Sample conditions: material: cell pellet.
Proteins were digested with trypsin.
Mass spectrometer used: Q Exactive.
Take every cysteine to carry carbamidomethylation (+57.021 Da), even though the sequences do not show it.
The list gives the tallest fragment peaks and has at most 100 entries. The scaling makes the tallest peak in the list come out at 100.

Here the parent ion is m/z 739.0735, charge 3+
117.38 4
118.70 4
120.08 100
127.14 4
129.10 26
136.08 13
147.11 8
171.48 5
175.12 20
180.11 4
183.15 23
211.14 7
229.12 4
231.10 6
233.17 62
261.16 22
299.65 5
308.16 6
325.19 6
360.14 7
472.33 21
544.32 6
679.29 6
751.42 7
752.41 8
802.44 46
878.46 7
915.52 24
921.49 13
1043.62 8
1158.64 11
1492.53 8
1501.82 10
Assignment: LFNPIETEIDKLSQDIALR
Conf.: 90%
Other candidates: none in contention
Mods: none
Formula: C99H163N25O32
Calculated monoisotopic mass: 2214.1896 Da
Mass error: +4.1 ppm
Intensity explained: 75%
Bond coverage: 8 of 18
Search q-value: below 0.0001
Protein match: HD domain protein (TPHV1_80075, A0A0B7H099)
Observed mass: 2214.199 Da
Ions assigned: 120.08 imm(F), 233.17 a2, 802.44 y7, 915.52 y8, 183.15 internal-PI-CO, 261.16 b2, 472.33 y4, 175.12 y1, 1158.64 y10, 1501.82 y13, 1043.62 y9, 360.14 internal-ETE, 211.14 internal-PI, 751.42 y13 2+, 325.19 internal-NPI, 231.10 internal-ET, 229.12 internal-ID